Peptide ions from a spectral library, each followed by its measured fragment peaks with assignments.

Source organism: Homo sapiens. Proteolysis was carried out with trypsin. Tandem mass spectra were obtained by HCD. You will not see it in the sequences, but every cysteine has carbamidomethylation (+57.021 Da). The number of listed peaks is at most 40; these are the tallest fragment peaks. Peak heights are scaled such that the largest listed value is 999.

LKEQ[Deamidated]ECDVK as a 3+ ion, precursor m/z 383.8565
101.072 61
102.056 189 imm. E
110.072 113
116.017 65
120.082 64
129.066 37
129.103 999 y1-H2O
130.051 32
130.087 309 y1-NH3
133.044 118 imm. C(cam)
136.076 68
147.114 556 y1
175.120 63
181.098 32
187.109 57
197.104 36
213.089 35
223.108 34
228.172 67 y2-H2O
240.136 31
241.083 68
246.182 524 y2
248.162 63
276.066 120 internal-CD
361.210 96 y3
369.180 35
375.132 32 internal-CDV
387.099 35
409.176 83
492.258 82
509.732 66 y8-H2O++
510.228 87 y8-NH3++
518.737 132 y8++
521.244 148 y4
650.283 33 y5
761.319 33 y6-H2O
774.283 31
779.329 34 y6
791.290 93
890.353 67 y7-H2O
Chance of being right: 99%

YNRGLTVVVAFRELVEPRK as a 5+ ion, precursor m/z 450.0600
120.081 53 imm. F
136.076 436 imm. Y
171.149 335 internal-VV-CO
173.129 270 internal-TV-CO
199.144 130 internal-VV
200.637 94 y3++
201.124 85 internal-TV
272.172 182
288.666 398
339.191 75
363.024 58
379.719 87
400.267 526 y3
413.263 62
415.574 55 y10+++
441.259 64 internal-NRGL
491.236 94 b4
524.296 73
529.311 87 y4
542.306 90
558.812 171
576.327 143 a5
587.344 198 y9++
604.322 175 b5
608.346 145
614.349 53 y10-NH3++
622.860 999 y10++
628.379 58 y5
641.373 117
657.881 119
672.394 802 y11++
687.358 141 b6-H2O
705.368 167 b6
716.409 70
721.928 409 y12++
753.413 58 b13++
804.436 103 b7
845.453 144
944.519 122
1043.587 66
Chance of being right: 90%

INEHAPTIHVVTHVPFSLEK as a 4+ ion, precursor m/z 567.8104
110.071 133 imm. H
147.113 66 y1
239.089 50
324.145 121
335.662 117
350.982 96
360.700 724 y6++
410.235 79 y7++
474.592 144
476.272 69 y4
479.972 50
483.925 461 b13+++
507.264 88 b9++
507.615 67
507.956 56
508.280 52
516.948 188 b14+++
539.537 50 y19++++
556.799 55 b10++
563.304 65 p-H2O++++
563.555 88 p-NH3++++
565.277 53 b5
623.340 66 y5
628.357 63 y11++
638.017 74 y17+++
647.849 73 b12-H2O++
656.853 99 b12++
670.316 79
681.369 60
702.381 52 y6-H2O
703.376 78
711.384 157
716.378 270 b13-H2O++
719.047 67 y19+++
720.393 999 y6
725.384 554 b13++
757.393 60
774.919 247 b14++
832.459 58
876.464 55 b8
Chance of being right: 99%

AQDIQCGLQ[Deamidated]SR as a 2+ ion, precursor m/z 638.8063
110.072 85
129.104 129
133.044 135 imm. C(cam)
136.077 106
147.114 112
166.051 156
175.120 308 y1
183.078 518 b2-NH3
183.114 115
185.166 304
200.104 704 b2
201.125 180
211.146 93
213.161 97
244.095 189 internal-QD
262.153 421 y2
298.105 255 b3-NH3
315.132 999 b3
371.177 128
391.196 167 y3
400.223 151
432.223 103
437.219 313
447.234 117
493.759 119
498.786 78
544.288 110
548.283 200
561.303 356 y5
589.793 521
619.320 110
706.349 171
721.334 613 y6
776.376 110
804.392 94
831.382 152 y7-H2O
832.370 266 y7-NH3
849.393 762 y7
962.478 335 y8
1077.505 758 y9
Chance of being right: 99%